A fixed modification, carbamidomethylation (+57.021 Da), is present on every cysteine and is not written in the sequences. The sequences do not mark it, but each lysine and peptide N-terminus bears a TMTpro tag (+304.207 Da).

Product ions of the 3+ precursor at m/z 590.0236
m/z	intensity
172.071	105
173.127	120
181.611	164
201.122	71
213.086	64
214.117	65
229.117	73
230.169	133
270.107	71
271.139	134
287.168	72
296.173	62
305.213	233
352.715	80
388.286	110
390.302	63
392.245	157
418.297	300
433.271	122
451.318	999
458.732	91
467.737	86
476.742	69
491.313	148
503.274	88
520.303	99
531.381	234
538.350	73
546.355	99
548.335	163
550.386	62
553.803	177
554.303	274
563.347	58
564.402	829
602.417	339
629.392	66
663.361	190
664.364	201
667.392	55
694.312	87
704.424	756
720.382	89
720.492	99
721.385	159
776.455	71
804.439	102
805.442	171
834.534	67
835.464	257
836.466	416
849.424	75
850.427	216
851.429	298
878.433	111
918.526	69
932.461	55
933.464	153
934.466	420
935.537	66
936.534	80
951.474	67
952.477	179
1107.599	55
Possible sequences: {"QSALMVNGVLK": "high"}
PTMs: only the fixed ones
Formula: C66[13C]14H140N16[15N]4O21S
Calculated monoisotopic mass: 1767.0574 Da
Error: -4.7 ppm
Cleavages seen: 8 of 10
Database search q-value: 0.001
Organism: Homo sapiens
Stretches of unproven order: A3-L4, G8-V9
Matched peaks: 451.318 [y1+ +K] | 564.402 [y2+ +L] | 720.492 [y4+ +GV] | 834.534 [y5+ +N] | 433.271 [b1+ +Q] | 520.303 [b2+ +S] | 704.424 [b4+ +AL] | 835.464 [b5+ +M] | 503.274 [b2-NH3+] | 563.347 [a3+] | 271.139 [int VNG] | 305.213 [cleaved tag]

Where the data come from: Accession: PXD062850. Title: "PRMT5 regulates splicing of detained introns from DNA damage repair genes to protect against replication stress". The sample under study is from Homo sapiens. Proteolytic enzyme: trypsin. The spectra come from Orbitrap Eclipse, and fragmentation was by HCD.